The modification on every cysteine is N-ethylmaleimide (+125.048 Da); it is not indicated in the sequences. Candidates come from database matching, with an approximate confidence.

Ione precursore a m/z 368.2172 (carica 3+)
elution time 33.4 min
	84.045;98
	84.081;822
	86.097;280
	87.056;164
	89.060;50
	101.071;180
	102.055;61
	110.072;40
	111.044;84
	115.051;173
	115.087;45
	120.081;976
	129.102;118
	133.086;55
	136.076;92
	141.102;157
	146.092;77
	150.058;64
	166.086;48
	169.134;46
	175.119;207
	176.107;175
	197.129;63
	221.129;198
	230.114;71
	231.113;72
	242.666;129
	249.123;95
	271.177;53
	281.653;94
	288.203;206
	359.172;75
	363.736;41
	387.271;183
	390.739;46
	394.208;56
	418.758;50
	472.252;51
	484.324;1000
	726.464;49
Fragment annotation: 84.045 imm. Q-NH3, 86.097 imm. L/I, 101.071 imm. Q, 120.081 imm. F, 169.134 internal PV-CO, 175.119 y1, 197.129 internal PV, 221.129 a2, 230.114 internal TQ, 231.113 b2-H2O, 242.666 y4 2+, 249.123 b2, 271.177 y2-NH3, 288.203 y2, 359.172 b3-H2O, 363.736 y5 2+, 387.271 y3, 472.252 internal TQK(+114.04), 484.324 y4, 726.464 y5
Possible sequences:
  FTQK(+114.04)PVLR - confident
Elemental formula: C50H83N15O13 | Error: +0.3 ppm | Intensity explained: 62% | Bonds covered: 6 of 7 | Source protein: Vitellogenin-6 (vit-6, P18948) | Location: 1570-1577 | Protein's organism: Caenorhabditis elegans | Observed mass: 1101.630 Da | Peptide ends: one end was not made by the enzyme

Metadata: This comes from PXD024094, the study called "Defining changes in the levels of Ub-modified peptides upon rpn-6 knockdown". Source species: Caenorhabditis elegans. Worms lysed in urea, trypsin digested, diGly (K-ε-GG) antibody enrichment of Ub-peptides, C18 StageTip cleanup, label-free LC-MS/MS on Q Exactive Plus. Sample details: material: whole worms; genotype: wild type; time: day 5 of adulthood; extract: diGly (K-ε-GG) peptide enrichment; treatment: rpn-6 RNAi. Proteins were cut into peptides with trypsin. The method of fragmentation was HCD.